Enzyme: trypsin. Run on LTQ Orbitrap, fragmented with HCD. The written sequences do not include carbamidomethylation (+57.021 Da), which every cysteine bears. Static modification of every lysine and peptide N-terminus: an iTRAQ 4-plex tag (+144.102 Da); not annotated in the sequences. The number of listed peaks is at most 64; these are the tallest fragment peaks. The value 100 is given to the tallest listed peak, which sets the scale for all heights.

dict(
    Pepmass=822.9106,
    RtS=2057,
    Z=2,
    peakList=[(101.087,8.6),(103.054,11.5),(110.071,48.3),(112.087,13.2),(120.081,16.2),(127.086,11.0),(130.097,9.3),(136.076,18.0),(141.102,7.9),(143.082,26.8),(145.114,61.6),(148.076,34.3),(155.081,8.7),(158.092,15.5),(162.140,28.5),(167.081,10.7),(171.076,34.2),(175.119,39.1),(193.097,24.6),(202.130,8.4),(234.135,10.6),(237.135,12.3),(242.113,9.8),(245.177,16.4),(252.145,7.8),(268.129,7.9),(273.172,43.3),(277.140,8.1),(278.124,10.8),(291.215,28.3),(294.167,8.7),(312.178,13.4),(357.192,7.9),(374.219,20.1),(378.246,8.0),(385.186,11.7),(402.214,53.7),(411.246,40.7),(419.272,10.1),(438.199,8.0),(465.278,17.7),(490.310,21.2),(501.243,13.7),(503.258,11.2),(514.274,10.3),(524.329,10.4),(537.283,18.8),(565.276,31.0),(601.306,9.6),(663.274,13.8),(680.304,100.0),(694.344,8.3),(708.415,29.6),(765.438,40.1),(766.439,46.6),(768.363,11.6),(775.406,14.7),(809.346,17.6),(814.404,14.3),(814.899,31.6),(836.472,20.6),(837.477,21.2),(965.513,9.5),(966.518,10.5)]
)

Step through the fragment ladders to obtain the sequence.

The precursor at m/z 822.9106, charge 2+, has a neutral mass of 1643.807 Da.

y series, read from the C-terminus, starting from water plus a proton (19.018):
y1 175.119: +156.101 = R
y2 312.178: +137.059 = H
y3 411.246: +99.068 = V
y4 524.329: +113.083 = L/I
y6 708.415: +184.086 = a mass that would fit P + S
y7 765.438: +57.023 = G
y8 836.472: +71.034 = A
y9 965.513: +129.041 = E
MH+ minus the last y ion: 679.30 = an unread stretch

b-ion series, N-terminus onward, starting at 1.007 (a proton):
b1 273.172: +272.165 = Q with the terminal +144.10
b2 402.214: +129.042 = E
b3 565.276: +163.062 = Y
b4 680.304: +115.028 = D
b5 809.346: +129.042 = E

From these steps alone: QEYDEAG<gap 184.086>LVHR. Mass does not tell L from I, so L stands for either.

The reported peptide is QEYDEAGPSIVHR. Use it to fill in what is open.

The gap of 184.086 is PS, calculated 184.085.
Its calculated mass is 1643.803 Da, and the precursor gives 1643.807.

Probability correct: 99%
Fragment assignments:
110.07  immonium H
112.09  immonium R-NH3
127.09  int GP-CO
136.08  immonium Y
155.08  int GP
158.09  y1-NH3
175.12  y1
237.14  int VH
242.11  int GPS
245.18  a1
273.17  b1
294.17  y2-H2O
312.18  y2
374.22  a2
385.19  b2-NH3
402.21  b2
411.25  y3
524.33  y4
537.28  a3
565.28  b3
663.27  b4-NH3
680.30  b4
708.42  y6
765.44  y7
809.35  b5
814.40  parent-NH3^2
836.47  y8
837.48  y8 iso1
965.51  y9
966.52  y9 iso1